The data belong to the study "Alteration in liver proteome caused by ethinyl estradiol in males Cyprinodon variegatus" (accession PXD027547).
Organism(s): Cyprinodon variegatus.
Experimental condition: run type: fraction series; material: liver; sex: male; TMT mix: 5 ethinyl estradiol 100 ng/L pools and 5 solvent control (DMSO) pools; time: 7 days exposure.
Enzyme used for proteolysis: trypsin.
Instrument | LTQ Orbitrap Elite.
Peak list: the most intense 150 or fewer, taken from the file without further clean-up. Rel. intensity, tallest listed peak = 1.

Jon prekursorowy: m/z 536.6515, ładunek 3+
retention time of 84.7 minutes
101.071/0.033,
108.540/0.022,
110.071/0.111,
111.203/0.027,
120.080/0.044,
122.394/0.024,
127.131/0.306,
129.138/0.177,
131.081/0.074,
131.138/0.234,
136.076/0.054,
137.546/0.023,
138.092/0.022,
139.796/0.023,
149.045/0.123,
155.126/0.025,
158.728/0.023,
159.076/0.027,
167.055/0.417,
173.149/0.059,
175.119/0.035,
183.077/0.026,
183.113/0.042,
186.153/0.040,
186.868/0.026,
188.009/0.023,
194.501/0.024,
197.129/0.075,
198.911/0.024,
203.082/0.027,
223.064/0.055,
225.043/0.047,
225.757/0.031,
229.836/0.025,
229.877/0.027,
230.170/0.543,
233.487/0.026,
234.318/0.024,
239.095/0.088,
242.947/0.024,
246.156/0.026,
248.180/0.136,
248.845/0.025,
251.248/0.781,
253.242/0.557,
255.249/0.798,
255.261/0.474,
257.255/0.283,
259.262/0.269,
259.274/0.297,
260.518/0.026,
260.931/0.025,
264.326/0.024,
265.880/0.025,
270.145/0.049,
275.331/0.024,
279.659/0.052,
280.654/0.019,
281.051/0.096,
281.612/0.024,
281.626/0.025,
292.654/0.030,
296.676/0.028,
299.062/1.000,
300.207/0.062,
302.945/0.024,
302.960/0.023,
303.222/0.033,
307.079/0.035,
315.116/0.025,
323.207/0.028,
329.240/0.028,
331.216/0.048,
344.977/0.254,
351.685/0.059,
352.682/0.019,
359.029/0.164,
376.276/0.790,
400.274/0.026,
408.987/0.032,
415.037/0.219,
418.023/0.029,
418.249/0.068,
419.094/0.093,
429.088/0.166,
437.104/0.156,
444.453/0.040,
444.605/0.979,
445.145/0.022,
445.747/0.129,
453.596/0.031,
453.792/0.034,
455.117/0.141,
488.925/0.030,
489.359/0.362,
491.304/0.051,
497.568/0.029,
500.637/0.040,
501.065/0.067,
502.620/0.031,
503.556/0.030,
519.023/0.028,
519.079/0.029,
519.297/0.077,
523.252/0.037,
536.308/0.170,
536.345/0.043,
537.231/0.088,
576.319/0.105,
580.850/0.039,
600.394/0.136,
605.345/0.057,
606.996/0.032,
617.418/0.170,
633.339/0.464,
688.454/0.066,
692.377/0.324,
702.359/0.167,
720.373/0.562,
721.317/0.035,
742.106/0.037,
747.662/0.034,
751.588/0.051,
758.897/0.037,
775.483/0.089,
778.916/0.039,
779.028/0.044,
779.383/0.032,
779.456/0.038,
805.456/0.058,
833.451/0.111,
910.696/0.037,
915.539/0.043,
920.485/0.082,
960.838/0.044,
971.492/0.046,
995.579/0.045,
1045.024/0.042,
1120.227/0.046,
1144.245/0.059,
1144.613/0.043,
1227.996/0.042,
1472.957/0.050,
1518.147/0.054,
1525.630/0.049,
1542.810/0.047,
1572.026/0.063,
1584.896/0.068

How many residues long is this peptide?
12 amino acid residues.

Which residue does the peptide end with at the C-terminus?
Lysine (K).

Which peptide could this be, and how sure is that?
{"[TMT6plex]-TSTGGSLSAQLK[TMT6plex]": "secure, 99%"}

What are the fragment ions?
376.276 [y1]; 720.373 [b6]; 230.170 [cleaved tag]; 633.339 [b5]; 489.359 [y2]; 692.377 [a6]; 127.131 [reporter ion]; 131.138 [reporter ion]; 129.138 [reporter ion]; 617.418 [y3]; 702.359 [b6-H2O]; 600.394 [y3-NH3]; 833.451 [b7]; 576.319 [b4]; 775.483 [y5]; 920.485 [b8]; 519.297 [b3]; 418.249 [b2]; 688.454 [y4]; 805.456 [a7]; 605.345 [a5]; 491.304 [a3]; 331.216 [b1]; 303.222 [a1]; 101.071 [immonium Q]

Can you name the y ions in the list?
y1, y2, y3, y4 and y5.

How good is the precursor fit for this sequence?
The error is +1.9 ppm relative to the theoretical m/z of 536.6505.

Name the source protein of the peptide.
pancreatic elastase (A0A3Q2E4F6), residues 164 to 175.